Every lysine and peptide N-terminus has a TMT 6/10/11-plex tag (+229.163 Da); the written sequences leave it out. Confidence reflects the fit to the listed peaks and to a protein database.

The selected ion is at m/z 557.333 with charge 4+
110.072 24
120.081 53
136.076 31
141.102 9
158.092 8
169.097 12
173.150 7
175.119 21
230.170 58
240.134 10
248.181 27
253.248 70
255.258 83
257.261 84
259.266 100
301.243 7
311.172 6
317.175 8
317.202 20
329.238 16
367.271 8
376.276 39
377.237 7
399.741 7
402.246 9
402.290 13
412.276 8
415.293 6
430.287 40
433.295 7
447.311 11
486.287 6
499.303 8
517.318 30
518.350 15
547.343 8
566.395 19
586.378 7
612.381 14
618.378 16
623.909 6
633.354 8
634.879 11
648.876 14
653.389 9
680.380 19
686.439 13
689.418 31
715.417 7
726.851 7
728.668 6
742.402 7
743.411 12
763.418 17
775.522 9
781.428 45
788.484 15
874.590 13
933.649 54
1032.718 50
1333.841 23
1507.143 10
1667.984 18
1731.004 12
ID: FAVAAVAAPAAASAAAPAAAK
Posterior probability: 99%
Next best: nothing close
Molecular formula: C96[13C]8H170N24[15N]2O27 | Share of listed intensity explained: 24% | Cleavages seen: 10 of 20 | Source protein: 60S acidic ribosomal protein P0 (KIW84_050911, A0A9D4WML5) | Organism: Pisum sativum | Precursor neutral mass: 2225.303 Da | Residues the ladder does not order: A2-V3, P9-A16, P17-A18
Marked peaks:
m/z 120.08: imm. F
m/z 230.17: tag ion
m/z 376.28: y1+
m/z 377.24: b1+
m/z 430.29: y2-NH3+
m/z 447.31: y2+
m/z 518.35: y3+
m/z 547.34: b3+
m/z 618.38: b4+
m/z 648.88: y13++
m/z 686.44: y5+
m/z 689.42: b5+
m/z 788.48: b6+

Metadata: Organism of origin: Lathyrus oleraceus subsp. oleraceus. Sample conditions: material: seed protein isolate. Digestion was done with trypsin. What were the spectra measured on? Q Exactive.